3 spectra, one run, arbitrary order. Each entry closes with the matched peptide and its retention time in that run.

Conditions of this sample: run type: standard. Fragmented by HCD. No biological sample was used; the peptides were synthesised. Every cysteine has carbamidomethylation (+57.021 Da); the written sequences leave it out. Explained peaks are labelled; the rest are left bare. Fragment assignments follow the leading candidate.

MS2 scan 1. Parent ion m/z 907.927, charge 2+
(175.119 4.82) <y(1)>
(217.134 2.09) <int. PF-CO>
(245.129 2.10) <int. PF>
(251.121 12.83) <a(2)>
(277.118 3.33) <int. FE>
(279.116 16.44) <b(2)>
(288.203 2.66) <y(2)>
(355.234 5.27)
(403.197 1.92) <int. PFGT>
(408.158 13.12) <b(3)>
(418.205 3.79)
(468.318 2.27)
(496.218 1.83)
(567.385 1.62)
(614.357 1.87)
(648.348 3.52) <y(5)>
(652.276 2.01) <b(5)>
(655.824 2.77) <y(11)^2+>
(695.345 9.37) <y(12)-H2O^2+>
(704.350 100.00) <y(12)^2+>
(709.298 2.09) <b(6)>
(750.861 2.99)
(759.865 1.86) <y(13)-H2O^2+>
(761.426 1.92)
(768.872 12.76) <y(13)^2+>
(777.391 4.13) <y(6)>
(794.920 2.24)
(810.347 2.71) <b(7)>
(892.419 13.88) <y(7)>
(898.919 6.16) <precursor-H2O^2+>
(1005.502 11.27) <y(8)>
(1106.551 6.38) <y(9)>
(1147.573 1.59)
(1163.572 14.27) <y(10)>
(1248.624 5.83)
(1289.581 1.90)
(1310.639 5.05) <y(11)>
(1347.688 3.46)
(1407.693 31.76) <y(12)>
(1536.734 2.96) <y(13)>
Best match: MFEPFGTIDECTVLR (0.99)
Retention time: 49.9 min

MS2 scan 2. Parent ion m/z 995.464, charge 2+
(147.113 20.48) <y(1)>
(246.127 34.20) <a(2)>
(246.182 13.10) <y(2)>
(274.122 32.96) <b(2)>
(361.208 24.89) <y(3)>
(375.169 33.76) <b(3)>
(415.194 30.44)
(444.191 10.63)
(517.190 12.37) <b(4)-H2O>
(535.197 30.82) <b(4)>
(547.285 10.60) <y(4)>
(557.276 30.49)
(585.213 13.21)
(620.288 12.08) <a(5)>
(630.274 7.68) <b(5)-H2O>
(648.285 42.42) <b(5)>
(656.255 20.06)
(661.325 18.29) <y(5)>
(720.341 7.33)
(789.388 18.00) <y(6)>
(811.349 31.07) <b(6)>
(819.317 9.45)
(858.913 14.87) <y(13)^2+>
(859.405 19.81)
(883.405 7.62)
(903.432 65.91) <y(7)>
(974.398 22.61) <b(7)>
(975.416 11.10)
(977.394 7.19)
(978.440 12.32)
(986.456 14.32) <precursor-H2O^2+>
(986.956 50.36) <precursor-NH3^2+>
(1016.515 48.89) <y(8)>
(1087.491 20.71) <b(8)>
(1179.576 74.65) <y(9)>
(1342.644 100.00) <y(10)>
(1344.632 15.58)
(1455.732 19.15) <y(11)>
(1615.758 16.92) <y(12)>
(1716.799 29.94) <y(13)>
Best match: CITCIYYLNQNWDVK (0.99)
Retention time: 45.5 min

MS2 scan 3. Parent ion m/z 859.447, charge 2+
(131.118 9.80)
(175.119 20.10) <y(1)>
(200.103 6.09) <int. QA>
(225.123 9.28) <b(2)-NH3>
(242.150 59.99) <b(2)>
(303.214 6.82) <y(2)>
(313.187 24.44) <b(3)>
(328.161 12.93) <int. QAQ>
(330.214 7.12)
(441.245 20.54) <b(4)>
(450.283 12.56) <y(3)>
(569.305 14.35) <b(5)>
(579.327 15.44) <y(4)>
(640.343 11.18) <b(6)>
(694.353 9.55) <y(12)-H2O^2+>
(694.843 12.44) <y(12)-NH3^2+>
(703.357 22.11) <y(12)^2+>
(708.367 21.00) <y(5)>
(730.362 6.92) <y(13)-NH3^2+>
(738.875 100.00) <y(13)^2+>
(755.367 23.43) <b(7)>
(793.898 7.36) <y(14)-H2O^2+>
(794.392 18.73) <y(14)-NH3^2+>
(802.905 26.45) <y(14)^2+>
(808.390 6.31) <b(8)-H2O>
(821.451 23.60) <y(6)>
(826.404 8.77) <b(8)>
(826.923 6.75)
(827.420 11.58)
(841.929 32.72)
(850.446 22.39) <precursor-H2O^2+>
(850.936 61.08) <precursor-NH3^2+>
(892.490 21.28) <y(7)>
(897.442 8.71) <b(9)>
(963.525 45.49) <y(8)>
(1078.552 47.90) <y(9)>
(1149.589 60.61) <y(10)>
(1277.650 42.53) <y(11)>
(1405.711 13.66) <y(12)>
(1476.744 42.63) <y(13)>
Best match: LQAQQADAALEEFKR (0.99)
Retention time: 33.1 min